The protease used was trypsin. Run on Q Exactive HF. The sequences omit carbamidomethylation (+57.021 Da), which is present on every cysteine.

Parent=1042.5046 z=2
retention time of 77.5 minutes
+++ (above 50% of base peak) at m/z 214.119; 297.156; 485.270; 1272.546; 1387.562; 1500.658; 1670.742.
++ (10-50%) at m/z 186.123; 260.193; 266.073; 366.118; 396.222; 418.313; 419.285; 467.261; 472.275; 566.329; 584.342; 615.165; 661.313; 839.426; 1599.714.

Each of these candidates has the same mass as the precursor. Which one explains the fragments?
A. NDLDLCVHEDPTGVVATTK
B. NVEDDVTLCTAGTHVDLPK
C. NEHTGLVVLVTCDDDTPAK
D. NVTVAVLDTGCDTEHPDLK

D, i.e. NVTVAVLDTGCDTEHPDLK. A count of matched b and y ions gives 0 for A, 2 for B, 0 for C and 11 for D.

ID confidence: 0.99
Fragment ions:
y13+	1500.658
y12+	1387.562
b2+	214.119
b3-H2O+	297.156
y15+	1670.742
y11+	1272.546
b5+	485.270
a2+	186.123
y14+	1599.714
b4-H2O+	396.222
y4+	472.275
y2+	260.193
b5-H2O+	467.261
b6+	584.342
y7+	839.426
b6-H2O+	566.329